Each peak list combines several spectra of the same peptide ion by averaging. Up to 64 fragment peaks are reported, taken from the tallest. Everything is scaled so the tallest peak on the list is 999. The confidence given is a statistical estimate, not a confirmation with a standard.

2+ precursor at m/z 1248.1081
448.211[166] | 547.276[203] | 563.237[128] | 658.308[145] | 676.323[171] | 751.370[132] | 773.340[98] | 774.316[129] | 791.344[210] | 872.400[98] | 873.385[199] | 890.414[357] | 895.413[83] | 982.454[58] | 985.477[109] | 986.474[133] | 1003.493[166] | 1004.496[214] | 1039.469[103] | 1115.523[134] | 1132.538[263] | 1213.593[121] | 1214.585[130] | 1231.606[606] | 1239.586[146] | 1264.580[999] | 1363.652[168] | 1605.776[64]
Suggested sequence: QDAFTLDVLEVPQGSGSGFVWDK
Certainty: confident, 99%
PTMs: none; Monoisotopic mass: 2494.2016 Da; Bonds covered: 13 of 22
Assignments: y12+ 1264.580, b11+ 1231.606, b8+ 890.414, b10+ 1132.538, b7+ 791.344, y4+ 547.276, b8-NH3+ 873.385, b6+ 676.323, y13+ 1363.652, b9+ 1003.493, y3+ 448.211, precursor-NH3++ 1239.586, b6-H2O+ 658.308, b10-NH3+ 1115.523, b9-NH3+ 986.474, y6+ 751.370, b11-NH3+ 1214.585, b7-NH3+ 774.316, b5+ 563.237, b11-H2O+ 1213.593, b9-H2O+ 985.477, y10+ 1039.469, b7-H2O+ 773.340, b8-H2O+ 872.400, y8+ 895.413, y15+ 1605.776, y9+ 982.454

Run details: The sample originates from Zea mays. Fragmentation was carried out by CID.